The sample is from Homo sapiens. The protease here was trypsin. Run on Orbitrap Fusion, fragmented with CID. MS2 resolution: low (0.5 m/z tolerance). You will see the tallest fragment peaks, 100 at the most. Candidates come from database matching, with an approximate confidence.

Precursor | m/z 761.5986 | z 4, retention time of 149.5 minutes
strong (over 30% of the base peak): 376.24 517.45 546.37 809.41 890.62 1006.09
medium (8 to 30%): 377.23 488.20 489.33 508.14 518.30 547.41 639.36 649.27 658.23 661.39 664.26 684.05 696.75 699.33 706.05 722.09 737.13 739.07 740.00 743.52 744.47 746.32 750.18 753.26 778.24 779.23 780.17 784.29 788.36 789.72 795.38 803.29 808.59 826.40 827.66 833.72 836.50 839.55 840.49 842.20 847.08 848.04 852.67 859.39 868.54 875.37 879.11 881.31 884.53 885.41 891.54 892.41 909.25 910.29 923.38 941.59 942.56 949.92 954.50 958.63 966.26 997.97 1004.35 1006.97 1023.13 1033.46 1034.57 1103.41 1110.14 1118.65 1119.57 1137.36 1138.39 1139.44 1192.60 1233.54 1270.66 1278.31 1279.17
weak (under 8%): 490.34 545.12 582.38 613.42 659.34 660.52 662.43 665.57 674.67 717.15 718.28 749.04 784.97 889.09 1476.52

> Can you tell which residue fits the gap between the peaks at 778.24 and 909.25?
The step is 131.01; methionine (M) has residue mass 131.04 and matches it.

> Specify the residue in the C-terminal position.
It is lysine (K).

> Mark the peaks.
y1 376.24 | y1 isotope 377.23 | y2 489.33 | y2 isotope 490.34 | a4 508.14 | y8 2+ 517.45 | y3 546.37 | y3 isotope 547.41 | b5 649.27 | y4 661.39 | y4 isotope 662.43 | b13 2+ 739.07 | b6 778.24 | y5 808.59 | b15 2+ 839.55 | a7 881.31 | b7 909.25 | b17 2+ 941.59 | b8 966.26 | b18 2+ 1006.09 | y8 1033.46 | b21 2+ 1118.65 | b10 1137.36 | b13 1476.52

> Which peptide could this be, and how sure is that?
NM(ox)NC(cam)IEMGGNPLENSGFEPGAFDGLK(tmt) [95%]; else NMNC(cam)IEM(ox)GGNPLENSGFEPGAFDGLK(tmt) [5%]
The site of the modification is ambiguous.

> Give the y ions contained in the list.
y1, y2, y3, y4, y5 and y8.

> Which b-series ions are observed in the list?
b5, b6, b7, b8, b10, b13, b15, b17, b18 and b21.

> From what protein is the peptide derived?
Biglycan (BGN, P21810), residues 184 to 209.

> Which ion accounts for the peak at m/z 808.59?
The ion y5 accounts for m/z 808.59: the last 5 residues (FDGLK), charge 1+.